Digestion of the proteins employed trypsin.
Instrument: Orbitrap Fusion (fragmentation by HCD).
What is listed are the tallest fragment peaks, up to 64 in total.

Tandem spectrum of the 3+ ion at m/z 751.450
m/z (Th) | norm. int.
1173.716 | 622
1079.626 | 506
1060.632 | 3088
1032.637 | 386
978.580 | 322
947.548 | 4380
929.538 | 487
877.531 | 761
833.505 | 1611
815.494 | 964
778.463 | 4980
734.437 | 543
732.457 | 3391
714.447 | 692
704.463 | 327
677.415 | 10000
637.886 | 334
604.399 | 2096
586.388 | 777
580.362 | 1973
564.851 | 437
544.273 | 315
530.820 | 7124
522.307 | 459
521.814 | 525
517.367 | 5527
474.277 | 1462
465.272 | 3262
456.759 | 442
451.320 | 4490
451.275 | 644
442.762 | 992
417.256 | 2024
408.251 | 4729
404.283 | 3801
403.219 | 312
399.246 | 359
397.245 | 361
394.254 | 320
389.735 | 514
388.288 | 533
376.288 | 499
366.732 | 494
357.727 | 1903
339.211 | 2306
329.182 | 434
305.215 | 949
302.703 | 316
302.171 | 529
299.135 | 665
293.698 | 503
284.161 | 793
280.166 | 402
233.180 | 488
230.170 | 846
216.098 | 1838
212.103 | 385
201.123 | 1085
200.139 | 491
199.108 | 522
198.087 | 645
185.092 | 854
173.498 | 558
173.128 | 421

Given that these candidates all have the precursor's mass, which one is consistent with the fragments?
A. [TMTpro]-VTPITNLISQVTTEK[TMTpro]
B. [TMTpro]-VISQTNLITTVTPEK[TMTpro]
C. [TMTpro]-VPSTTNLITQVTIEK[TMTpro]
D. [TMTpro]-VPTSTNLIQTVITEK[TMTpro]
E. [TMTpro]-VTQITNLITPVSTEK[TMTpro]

B ([TMTpro]-VISQTNLITTVTPEK[TMTpro]). Matched b and y ions stand at 3 for A, 17 for B, 3 for C, 3 for D and 3 for E.

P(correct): 0.99
Interpreted peaks: 677.415: y3+, 517.367: b2+, 778.463: y4+, 451.320: y1+, 947.548: b6+, 404.283: b1+, 732.457: b4+, 1060.632: b7+, 339.211: y3++, 604.399: b3+, 580.362: y2+, 216.098: int. SQ, 833.505: b5+, 201.123: int. IS, 815.494: b5-H2O+, 305.215: tag ion, 284.161: int. TTV-H2O, 586.388: b3-H2O+, 877.531: y5+, 714.447: b4-H2O+, 198.087: int. SQ-H2O, 1173.716: b8+, 302.171: int. TTV, 199.108: int. TP, 389.735: y4++, 1079.626: y7+, 376.288: a1+, 929.538: b6-H2O+, 329.182: int. ISQ, 173.128: int. IS-CO, 1032.637: a7+, 704.463: a4+, 978.580: y6+, 403.219: int. TTVT